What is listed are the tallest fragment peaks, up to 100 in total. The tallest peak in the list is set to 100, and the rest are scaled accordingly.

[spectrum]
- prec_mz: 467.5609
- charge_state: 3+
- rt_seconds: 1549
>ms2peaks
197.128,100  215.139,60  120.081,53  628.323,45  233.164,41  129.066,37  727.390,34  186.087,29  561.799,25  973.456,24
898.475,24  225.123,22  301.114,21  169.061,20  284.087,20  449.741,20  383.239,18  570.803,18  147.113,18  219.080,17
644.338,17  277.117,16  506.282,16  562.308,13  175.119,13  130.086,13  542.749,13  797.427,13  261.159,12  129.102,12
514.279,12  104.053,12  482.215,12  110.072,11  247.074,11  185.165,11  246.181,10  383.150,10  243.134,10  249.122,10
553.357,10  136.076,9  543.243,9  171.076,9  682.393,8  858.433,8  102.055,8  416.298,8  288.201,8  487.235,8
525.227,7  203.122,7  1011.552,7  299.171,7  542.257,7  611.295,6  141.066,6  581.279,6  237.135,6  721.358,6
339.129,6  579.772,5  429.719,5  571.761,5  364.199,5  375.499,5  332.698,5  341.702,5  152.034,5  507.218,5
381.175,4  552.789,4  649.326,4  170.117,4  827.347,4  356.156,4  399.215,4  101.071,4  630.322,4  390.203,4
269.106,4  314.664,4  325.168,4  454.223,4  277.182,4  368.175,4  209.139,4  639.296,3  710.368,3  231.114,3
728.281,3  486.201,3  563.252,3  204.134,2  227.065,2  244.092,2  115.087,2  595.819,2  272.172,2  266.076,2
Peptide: EIGQDMVNMHVK
Certainty: 0.99
Lower-ranked matches: none
Modified residues: none | Molecular formula: C58H97N17O19S2 | Mass error: +1.5 ppm | Share of listed intensity explained: 37% | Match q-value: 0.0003 | Observed mass: 1399.661 Da | Order taken from the database: E1-I2, G3-Q4
Identified fragments: 215.139 = a2, 628.323 = y5, 727.390 = y6, 973.456 = y8, 225.123 = b2-H2O, 301.114 = internal GQD, 383.239 = y3, 147.113 = y1, 130.086 = y1-NH3, 542.749 = y9-NH3^2+, 129.102 = y1-H2O, 514.279 = y4, 104.053 = imm M, 482.215 = internal VNMH, 110.072 = imm H, 246.181 = y2, 383.150 = internal NMH, 243.134 = b2, 543.243 = b5, 858.433 = y7, 102.055 = a1, 487.235 = y8^2+, 525.227 = b5-H2O, 299.171 = internal IGQ, 542.257 = y9-H2O^2+, 611.295 = y5-NH3, 579.772 = y10^2+, 429.719 = y7^2+, 364.199 = y6^2+, 101.071 = imm Q, 314.664 = y5^2+, 368.175 = internal MHV, 710.368 = y6-NH3
Likely also present: LFEITDEHKLR (3+, m/z 467.59): 175.119 = y1, 261.159 = b2, 288.201 = y2, 390.203 = b3, 416.298 = y3, 553.357 = y4, 682.393 = y5, 797.427 = y6, 898.475 = y7, 1011.552 = y8

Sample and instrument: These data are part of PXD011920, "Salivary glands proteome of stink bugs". The sample: material: salivary glands (mature females); extract: soluble protein, trypsin digest. Enzyme: trypsin. Tandem mass spectra were obtained on Q Exactive Plus.